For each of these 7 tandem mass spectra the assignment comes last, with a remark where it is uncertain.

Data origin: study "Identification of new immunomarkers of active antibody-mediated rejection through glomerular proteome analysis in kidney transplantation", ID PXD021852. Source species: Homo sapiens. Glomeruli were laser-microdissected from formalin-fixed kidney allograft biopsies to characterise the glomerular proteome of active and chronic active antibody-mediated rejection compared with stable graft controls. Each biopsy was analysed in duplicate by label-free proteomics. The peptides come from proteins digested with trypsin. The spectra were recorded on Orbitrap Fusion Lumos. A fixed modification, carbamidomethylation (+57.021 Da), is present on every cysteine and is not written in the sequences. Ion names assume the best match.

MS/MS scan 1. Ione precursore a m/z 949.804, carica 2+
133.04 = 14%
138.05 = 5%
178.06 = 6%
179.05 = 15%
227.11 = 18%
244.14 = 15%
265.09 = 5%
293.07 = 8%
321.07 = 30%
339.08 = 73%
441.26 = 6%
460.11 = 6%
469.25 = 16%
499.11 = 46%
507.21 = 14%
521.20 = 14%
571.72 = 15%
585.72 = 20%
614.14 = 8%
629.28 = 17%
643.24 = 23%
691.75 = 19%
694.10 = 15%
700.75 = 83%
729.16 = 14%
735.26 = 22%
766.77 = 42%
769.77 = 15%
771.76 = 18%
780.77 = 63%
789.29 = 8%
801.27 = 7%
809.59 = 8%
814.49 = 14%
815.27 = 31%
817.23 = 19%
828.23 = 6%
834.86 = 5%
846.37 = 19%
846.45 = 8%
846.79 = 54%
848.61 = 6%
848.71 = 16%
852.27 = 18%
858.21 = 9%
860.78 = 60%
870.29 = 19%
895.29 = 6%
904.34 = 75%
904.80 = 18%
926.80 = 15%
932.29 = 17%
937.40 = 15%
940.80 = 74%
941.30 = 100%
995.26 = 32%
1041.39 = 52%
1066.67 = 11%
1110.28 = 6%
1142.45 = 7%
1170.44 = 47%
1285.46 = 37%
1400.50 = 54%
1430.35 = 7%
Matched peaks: {"C(cam) immonium": 133.04, "y1": 179.05, "b2-NH3": 227.11, "b2": 244.14, "y2-H2O": 321.07, "y2": 339.08, "a5": 441.26, "b5": 469.25, "y3": 499.11, "b9(2+)": 521.20, "b10(2+)": 585.72, "y4": 614.14, "b6": 629.28, "b11(2+)": 643.24, "b12-H2O(2+)": 691.75, "b12(2+)": 700.75, "y5": 729.16, "b13-H2O(2+)": 771.76, "b13(2+)": 780.77, "y13(2+)": 828.23, "b14-NH3(2+)": 852.27, "y6": 858.21, "b14(2+)": 860.78, "b8": 904.34, "precursor-H2O(2+)": 940.80, "precursor-NH3(2+)": 941.30, "y7": 995.26, "b9": 1041.39, "y8": 1110.28, "a10": 1142.45, "b10": 1170.44, "b11": 1285.46, "b12": 1400.50, "y10": 1430.35}
Best match: SRGPACCDHEDDCCC
Estimated confidence: 0.99
PTMs: only the fixed ones; Bond coverage: 11 of 14; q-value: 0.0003

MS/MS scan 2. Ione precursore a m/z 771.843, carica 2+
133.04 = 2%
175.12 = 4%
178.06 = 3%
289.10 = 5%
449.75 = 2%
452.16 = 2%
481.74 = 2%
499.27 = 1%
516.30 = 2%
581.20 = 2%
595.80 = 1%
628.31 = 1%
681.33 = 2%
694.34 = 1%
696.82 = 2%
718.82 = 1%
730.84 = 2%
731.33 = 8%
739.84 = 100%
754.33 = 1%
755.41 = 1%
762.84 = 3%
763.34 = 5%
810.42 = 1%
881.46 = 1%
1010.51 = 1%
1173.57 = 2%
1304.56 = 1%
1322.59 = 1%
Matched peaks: {"a1": 133.04, "y1": 175.12, "b2": 289.10, "y8-CH4SO(2+)": 449.75, "b3": 452.16, "y8(2+)": 481.74, "y4-NH3": 499.27, "y4": 516.30, "b4": 581.20, "y5-NH3": 628.31, "precursor-CH4SO(2+)": 739.84, "precursor-H2O(2+)": 762.84, "precursor-NH3(2+)": 763.34, "b11-CH4SO": 1304.56}
Best match: CQYEAM(ox)VEANRR
Estimated confidence: 0.90
PTMs: oxidation on M6; Bond coverage: 5 of 11; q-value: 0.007

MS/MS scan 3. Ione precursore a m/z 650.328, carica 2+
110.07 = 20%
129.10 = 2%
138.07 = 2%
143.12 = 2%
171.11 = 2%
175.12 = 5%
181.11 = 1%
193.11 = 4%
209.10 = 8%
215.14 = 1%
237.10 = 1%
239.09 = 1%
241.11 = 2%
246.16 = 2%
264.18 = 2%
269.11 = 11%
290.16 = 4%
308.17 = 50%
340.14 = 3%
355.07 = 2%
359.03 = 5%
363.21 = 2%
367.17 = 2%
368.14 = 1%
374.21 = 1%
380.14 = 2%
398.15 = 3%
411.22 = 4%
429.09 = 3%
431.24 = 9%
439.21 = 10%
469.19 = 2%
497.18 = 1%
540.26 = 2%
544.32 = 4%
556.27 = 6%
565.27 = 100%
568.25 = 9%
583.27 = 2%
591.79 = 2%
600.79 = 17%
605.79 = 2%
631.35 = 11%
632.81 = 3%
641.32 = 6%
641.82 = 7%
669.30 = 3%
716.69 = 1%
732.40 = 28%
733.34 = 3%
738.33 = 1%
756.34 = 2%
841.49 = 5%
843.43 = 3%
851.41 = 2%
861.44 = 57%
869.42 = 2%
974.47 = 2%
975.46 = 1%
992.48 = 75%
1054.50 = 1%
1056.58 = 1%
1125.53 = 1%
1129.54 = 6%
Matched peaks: {"H immonium": 110.07, "a2": 143.12, "b2": 171.11, "y1": 175.12, "int. AH-CO": 181.11, "int. AH": 209.10, "int. HM-CO": 241.11, "y2": 246.16, "int. HM": 269.11, "b3-H2O": 290.16, "b3": 308.17, "int. AHM": 340.14, "y3": 374.21, "int. HME-H2O": 380.14, "int. HME": 398.15, "a4": 411.22, "y4": 431.24, "b4": 439.21, "int. AHME": 469.19, "a5": 540.26, "y5": 544.32, "y10-H2O(2+)": 556.27, "y10(2+)": 565.27, "b5": 568.25, "y11-H2O(2+)": 591.79, "y11(2+)": 600.79, "y6": 631.35, "precursor-H2O(2+)": 641.32, "precursor-NH3(2+)": 641.82, "b6": 669.30, "y7": 732.40, "b7-H2O": 738.33, "b7": 756.34, "y8-H2O": 843.43, "b8-H2O": 851.41, "y8": 861.44, "b8": 869.42, "y9-H2O": 974.47, "y9-NH3": 975.46, "y9": 992.48, "b10": 1054.50, "b11": 1125.53, "y10": 1129.54}
Best match: VAHMETSLGQAR
Estimated confidence: 0.99
PTMs: none; Bond coverage: 11 of 11; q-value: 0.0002

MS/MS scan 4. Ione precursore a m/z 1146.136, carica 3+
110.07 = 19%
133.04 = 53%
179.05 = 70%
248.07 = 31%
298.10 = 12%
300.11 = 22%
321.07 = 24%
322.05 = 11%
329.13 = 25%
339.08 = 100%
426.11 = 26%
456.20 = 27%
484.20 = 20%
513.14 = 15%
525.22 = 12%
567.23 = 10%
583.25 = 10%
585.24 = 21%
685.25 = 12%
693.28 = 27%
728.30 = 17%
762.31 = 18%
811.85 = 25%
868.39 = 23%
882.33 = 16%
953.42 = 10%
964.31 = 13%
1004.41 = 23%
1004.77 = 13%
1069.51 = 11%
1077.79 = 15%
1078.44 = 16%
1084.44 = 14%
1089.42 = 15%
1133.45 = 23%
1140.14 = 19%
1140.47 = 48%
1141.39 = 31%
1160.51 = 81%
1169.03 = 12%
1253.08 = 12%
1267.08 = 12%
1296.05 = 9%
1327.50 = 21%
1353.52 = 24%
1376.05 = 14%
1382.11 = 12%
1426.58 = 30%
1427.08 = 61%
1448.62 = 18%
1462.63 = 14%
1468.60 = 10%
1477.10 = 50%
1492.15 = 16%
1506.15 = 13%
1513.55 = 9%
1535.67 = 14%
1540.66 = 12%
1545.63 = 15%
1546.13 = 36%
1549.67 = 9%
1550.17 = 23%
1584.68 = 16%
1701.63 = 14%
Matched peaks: {"H immonium": 110.07, "C(cam) immonium": 133.04, "y1": 179.05, "int. SC": 248.07, "int. CH": 298.10, "y2-H2O": 321.07, "b3-H2O": 329.13, "y2": 339.08, "y3": 426.11, "a4": 456.20, "b4": 484.20, "y4": 513.14, "b5-H2O": 567.23, "b9(2+)": 583.25, "b5": 585.24, "b12(2+)": 762.31, "b13(2+)": 811.85, "b14(2+)": 868.39, "precursor-H2O(3+)": 1140.14, "precursor-NH3(3+)": 1140.47, "b21(2+)": 1267.08, "y21(2+)": 1296.05, "y22(2+)": 1376.05, "y23(2+)": 1426.58, "y23(2+) iso1": 1427.08, "b24(2+)": 1462.63, "y24-NH3(2+)": 1468.60, "y24(2+)": 1477.10, "b25(2+)": 1506.15, "b26-H2O(2+)": 1540.66, "y25(2+)": 1545.63, "y25(2+) iso1": 1546.13, "b26(2+)": 1549.67, "b26(2+) iso1": 1550.17, "y14": 1701.63}
Best match: VSCHTTCYRPTCVISSCPRPLCCASSCC
Estimated confidence: 0.99
PTMs: only the fixed ones; Bond coverage: 14 of 27; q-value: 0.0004

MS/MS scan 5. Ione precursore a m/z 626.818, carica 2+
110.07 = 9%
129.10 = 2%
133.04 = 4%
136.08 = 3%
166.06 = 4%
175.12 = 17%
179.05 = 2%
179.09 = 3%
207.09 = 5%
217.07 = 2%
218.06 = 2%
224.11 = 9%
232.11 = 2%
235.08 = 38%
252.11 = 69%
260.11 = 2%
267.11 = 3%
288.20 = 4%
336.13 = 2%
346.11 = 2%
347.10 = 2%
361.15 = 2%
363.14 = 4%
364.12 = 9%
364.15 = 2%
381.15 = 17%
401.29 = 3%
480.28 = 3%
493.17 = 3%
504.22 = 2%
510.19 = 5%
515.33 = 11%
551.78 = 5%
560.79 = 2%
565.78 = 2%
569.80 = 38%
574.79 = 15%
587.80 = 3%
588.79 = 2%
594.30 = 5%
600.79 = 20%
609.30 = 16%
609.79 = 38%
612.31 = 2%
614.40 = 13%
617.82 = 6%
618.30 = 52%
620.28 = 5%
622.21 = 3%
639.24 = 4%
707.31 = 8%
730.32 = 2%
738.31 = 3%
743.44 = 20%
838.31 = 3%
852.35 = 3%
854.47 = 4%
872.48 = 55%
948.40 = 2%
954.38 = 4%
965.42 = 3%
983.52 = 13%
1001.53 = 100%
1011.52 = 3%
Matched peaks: {"H immonium": 110.07, "y1": 175.12, "a2": 224.11, "b2-NH3": 235.08, "b2": 252.11, "int. HE": 267.11, "y2": 288.20, "b3-H2O": 363.14, "b3-NH3": 364.12, "b3": 381.15, "y3": 401.29, "b4-NH3": 493.17, "b4": 510.19, "y4": 515.33, "y9-H2O(2+)": 560.79, "y9(2+)": 569.80, "y5": 614.40, "precursor-H2O(2+)": 617.82, "precursor-NH3(2+)": 618.30, "b5-NH3": 622.21, "b5": 639.24, "y6": 743.44, "b7": 852.35, "y7-H2O": 854.47, "y7": 872.48, "b8-NH3": 948.40, "b8": 965.42, "y8-H2O": 983.52, "y8": 1001.53}
Best match: NHEEEVNLLR
Estimated confidence: 0.99
PTMs: none; Bond coverage: 9 of 9; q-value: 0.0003

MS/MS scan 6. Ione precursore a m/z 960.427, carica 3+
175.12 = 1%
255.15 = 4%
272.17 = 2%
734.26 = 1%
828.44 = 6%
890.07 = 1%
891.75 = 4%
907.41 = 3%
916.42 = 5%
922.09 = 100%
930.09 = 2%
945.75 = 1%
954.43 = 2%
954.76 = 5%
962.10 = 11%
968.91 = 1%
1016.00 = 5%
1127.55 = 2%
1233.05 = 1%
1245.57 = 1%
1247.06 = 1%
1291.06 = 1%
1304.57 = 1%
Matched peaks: {"y1": 175.12, "y2-NH3": 255.15, "y2": 272.17, "y7": 828.44, "y22(3+)": 922.09, "precursor-H2O(3+)": 954.43, "precursor-NH3(3+)": 954.76, "y17(2+)": 1016.00, "y9-NH3": 1127.55, "y20-NH3(2+)": 1245.57, "b21(2+)": 1304.57}
Best match: DPCCCRPVTCQTTVCRPVTCVPR
Estimated confidence: 0.60
Lower-ranked matches: anything else (prob. 0.40)

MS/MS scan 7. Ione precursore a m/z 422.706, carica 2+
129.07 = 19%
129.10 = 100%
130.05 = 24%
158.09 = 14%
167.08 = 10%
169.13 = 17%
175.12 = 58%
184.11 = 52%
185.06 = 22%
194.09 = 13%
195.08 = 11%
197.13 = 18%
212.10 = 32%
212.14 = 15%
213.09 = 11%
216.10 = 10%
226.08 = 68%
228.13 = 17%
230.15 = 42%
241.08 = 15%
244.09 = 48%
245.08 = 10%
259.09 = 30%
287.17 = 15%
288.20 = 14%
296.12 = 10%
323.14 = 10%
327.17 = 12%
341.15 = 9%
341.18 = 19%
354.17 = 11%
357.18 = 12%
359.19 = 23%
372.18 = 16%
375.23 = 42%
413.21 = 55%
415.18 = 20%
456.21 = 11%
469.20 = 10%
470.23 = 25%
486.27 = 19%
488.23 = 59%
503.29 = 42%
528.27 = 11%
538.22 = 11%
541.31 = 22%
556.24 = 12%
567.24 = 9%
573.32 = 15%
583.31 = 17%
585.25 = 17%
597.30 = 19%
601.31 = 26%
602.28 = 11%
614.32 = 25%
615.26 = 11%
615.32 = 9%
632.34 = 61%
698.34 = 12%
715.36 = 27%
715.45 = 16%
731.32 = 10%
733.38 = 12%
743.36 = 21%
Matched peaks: {"y1-H2O": 129.10, "b2-H2O": 241.08, "b2": 259.09, "y3-H2O": 341.18, "b3-H2O": 354.17, "y3": 359.19, "b3": 372.18, "y4-NH3": 456.21, "y6-NH3": 698.34, "y6": 715.36}
Best match: EEINDPK
Estimated confidence: 0.90
PTMs: none; Bond coverage: 4 of 6; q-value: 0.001